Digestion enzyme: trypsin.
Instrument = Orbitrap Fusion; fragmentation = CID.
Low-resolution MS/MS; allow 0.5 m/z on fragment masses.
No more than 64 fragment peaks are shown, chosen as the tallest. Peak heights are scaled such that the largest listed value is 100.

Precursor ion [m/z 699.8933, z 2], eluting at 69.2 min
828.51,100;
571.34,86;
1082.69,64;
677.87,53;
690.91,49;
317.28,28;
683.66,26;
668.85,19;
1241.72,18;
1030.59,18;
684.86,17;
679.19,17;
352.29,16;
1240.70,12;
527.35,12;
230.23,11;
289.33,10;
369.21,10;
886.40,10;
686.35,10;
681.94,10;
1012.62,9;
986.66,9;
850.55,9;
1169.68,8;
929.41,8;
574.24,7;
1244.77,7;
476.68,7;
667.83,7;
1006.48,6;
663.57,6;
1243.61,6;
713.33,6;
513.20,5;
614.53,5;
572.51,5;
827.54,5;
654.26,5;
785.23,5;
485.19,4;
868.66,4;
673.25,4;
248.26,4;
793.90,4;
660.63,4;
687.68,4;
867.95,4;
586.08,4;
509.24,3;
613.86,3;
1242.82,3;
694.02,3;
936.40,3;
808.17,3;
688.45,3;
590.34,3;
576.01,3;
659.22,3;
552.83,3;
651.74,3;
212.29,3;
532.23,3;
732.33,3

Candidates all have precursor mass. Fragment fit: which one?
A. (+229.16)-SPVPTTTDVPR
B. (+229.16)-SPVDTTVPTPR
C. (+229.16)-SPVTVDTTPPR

Candidate C. b and y ions with a match: 5 for A, 5 for B and 13 for C.

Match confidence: 99%
Peaks accounted for:
mz,ion
289.33,a1
317.28,b1
352.29,y3-17
369.21,y3
513.20,b3
571.34,y5
572.51,y5 13C
614.53,b4
686.35,y6
690.91,precursor-18^2+
713.33,b5
828.51,b6
886.40,y8
929.41,b7
1012.62,b8-18
1030.59,b8
1082.69,y10